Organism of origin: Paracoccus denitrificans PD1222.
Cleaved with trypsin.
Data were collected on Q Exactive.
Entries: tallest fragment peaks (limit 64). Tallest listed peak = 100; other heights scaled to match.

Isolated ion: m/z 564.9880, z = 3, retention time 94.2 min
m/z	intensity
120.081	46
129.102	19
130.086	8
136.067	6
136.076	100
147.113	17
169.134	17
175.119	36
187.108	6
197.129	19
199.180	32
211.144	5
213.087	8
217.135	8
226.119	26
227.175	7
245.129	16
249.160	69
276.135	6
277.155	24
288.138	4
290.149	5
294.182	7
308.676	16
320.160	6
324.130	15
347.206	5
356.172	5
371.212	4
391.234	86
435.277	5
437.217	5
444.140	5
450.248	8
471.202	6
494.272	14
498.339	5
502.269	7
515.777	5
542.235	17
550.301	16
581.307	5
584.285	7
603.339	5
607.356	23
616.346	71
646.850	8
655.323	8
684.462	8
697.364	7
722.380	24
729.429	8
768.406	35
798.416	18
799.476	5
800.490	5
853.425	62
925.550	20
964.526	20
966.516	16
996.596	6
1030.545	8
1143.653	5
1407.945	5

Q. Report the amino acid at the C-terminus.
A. That is lysine (K).

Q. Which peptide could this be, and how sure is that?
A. ILDAHFAPVLPQPFK (confident)

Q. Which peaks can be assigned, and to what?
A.
m/z 147.113: y1 +K
m/z 294.182: y2 +F
m/z 391.234: y3 +P
m/z 616.346: y5 +PQ
m/z 308.676: y5^2+
m/z 729.429: y6 +L
m/z 925.550: y8 +PV
m/z 996.596: y9 +A
m/z 1143.653: y10 +F
m/z 227.175: b2 +IL
m/z 550.301: b5 +DAH
m/z 697.364: b6 +F
m/z 768.406: b7 +A
m/z 964.526: b9 +PV
m/z 129.102: y1-H2O
m/z 130.086: y1-NH3
m/z 277.155: y2-NH3
m/z 502.269: y4-NH3
m/z 199.180: a2
m/z 324.130: internal-DAH
m/z 356.172: internal-AHF
m/z 437.217: internal-LDAH
m/z 471.202: internal-DAHF
m/z 120.081: imm. F

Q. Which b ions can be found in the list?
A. b2, b5, b6, b7 and b9.